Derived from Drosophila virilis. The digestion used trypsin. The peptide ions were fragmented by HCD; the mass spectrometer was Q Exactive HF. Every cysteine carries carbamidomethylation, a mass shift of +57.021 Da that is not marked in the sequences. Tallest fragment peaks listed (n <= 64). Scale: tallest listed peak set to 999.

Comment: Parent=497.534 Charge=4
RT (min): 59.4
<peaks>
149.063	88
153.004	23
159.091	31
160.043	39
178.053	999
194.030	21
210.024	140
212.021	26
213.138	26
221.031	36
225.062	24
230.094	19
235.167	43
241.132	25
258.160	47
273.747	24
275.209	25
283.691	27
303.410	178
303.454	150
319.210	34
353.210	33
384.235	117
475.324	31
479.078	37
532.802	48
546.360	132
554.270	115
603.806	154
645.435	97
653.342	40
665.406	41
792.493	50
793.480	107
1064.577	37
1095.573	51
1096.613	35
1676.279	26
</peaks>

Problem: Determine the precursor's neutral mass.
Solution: It is 1986.107 Da, since (m/z − 1.00728) × 4 gives that value.

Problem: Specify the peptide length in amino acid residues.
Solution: Residues: 19.

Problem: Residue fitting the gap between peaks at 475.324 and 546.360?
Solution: Measured gap 71.036 versus residue mass 71.037: a match to alanine (A).

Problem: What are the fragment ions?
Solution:
mz,ion
275.209,y2
475.324,y4
546.360,y5
645.435,y6
792.493,y7
1095.573,y10
384.235,b3
665.406,b6
793.480,b8
1064.577,b11
532.802,b11^2
653.342,y13-NH3^2

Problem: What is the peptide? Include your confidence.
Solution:
- LNRLPAAGVGDMFVATVKK, 99%

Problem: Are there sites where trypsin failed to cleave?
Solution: Missed sites: 2, after R3 and K18.